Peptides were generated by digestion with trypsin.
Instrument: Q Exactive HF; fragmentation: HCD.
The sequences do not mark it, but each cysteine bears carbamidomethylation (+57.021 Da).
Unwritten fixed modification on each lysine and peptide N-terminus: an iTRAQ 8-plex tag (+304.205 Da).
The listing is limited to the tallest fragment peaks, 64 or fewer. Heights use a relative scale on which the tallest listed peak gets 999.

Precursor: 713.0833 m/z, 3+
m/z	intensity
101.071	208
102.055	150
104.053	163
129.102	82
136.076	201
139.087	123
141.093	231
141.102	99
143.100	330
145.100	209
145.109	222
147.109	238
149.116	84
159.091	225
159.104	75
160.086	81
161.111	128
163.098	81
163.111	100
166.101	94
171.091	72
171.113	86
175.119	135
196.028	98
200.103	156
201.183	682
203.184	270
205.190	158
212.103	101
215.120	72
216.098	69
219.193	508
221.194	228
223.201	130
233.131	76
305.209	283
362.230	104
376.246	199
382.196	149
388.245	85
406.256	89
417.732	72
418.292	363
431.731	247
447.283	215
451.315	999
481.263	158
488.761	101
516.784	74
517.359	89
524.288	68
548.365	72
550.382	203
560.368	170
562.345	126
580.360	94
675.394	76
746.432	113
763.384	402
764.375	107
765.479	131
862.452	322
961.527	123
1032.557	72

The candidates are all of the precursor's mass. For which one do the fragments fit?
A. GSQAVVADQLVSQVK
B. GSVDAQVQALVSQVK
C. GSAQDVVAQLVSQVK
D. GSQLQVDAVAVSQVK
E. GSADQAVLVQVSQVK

GSAQDVVAQLVSQVK, labeled C.

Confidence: firm, 99%
Annotated peaks:
imm(Q): 101.071
cleaved tag: 305.209
b1: 362.230
y1: 451.315
y2: 550.382
b5: 763.384
y4: 765.479
b6: 862.452
b7: 961.527
b8: 1032.557